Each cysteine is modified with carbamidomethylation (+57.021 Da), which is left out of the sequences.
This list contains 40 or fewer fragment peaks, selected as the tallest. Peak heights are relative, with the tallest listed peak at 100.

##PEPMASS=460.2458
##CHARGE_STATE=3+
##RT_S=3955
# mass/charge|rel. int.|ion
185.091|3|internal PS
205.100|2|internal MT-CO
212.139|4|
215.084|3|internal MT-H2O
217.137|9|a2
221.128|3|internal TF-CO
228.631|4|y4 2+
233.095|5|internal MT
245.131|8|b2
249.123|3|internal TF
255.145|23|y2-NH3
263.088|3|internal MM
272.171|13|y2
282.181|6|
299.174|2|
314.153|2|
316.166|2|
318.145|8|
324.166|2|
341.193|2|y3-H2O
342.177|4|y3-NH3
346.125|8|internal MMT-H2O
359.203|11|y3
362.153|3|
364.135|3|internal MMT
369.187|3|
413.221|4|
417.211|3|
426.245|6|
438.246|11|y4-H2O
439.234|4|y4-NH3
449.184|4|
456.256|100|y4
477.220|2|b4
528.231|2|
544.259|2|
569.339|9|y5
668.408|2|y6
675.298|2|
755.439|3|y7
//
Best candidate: IMMTFSVIPSPR (prob. 99%)
Modified residues: none
Molecular formula: C62H103N15O16S2
Precursor error: +0.5 ppm
Matched intensity: 81%
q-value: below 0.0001
Observed mass: 1377.716 Da
Residues whose order the peaks leave open: I1-M2, M3-T4, P11-R12

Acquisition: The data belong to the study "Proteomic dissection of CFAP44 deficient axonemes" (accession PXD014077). Origin (species): Leishmania mexicana MHOM/GT/2001/U1103. Promastigotes extracted with 1% octylglucoside, then 1M NaCl; flagellar skeletons purified by sucrose gradient centrifugation; FASP tryptic digestion; LC-MS/MS on Q Exactive; label-free quantitation (SINQ). Sample conditions: strain: MHOM/GT/2001/U1103 Cas9 T7; material: flagellar skeletons (axonemes) of promastigotes; genotype: parental (Cas9 T7); extract: detergent- and salt-insoluble flagellar skeleton fraction. Digestion: trypsin. Instrument: Q Exactive (fragmentation by HCD).